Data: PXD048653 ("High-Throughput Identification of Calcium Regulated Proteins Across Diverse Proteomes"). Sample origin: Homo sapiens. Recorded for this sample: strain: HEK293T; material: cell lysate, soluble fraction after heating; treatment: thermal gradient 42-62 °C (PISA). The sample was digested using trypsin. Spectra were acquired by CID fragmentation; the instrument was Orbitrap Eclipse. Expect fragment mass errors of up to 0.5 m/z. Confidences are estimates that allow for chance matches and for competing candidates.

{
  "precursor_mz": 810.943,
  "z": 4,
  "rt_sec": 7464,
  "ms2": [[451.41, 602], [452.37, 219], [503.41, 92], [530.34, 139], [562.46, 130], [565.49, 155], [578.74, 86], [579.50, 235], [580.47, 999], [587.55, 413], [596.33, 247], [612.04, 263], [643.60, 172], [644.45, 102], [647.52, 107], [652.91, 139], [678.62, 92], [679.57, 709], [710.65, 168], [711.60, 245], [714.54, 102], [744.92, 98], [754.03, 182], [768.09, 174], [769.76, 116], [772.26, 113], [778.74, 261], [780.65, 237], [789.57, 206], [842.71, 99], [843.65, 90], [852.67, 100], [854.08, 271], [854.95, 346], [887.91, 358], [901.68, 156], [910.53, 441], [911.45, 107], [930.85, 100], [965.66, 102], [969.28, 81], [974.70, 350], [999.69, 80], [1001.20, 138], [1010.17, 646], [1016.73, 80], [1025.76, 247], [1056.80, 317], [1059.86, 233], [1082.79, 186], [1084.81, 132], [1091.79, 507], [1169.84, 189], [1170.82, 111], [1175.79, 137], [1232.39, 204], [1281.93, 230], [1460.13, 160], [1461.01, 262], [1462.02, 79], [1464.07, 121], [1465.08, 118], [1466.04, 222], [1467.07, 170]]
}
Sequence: K[TMTpro]EEENASVIDSAELQAYPALVVEK[TMTpro]
How sure: good
Lower-ranked matches: [TMTpro]-KEEENASVIDSAELQAYPALVVEK[TMTpro] [speculative]
The doubt is over which residue is modified.
PTMs: a TMTpro tag on K1 and a TMTpro tag on K24 | Share of listed intensity explained: 62% | Backbone bonds with an ion: 17 of 23 | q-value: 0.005 | Observed mass: 3239.743 Da | Order not fixed by the main ion series: K1-E2, E3-A6, S7-V8, P18-A19
Assignments, assuming the first:
mz,ion
451.41,y1
452.37,y1 M+1
503.41,b6(2+)
562.46,b2
580.47,y2
612.04,y8(2+)
647.52,y9(2+)
652.91,b9(2+)
679.57,y3
710.65,b10(2+)
711.60,y10(2+)
754.03,b11(2+)
768.09,y11(2+)
778.74,y4
780.65,b12-18(2+)
789.57,b12(2+)
854.08,b13(2+)
901.68,b14-18(2+)
910.53,b14(2+)
965.66,b15-18(2+)
969.28,y15(2+)
974.70,b15(2+)
1001.20,b16-18(2+)
1010.17,b16(2+)
1025.76,y16(2+)
1059.86,y7
1082.79,b17-18(2+)
1091.79,b17(2+)
1175.79,b19(2+)
1232.39,b20(2+)
1281.93,b21(2+)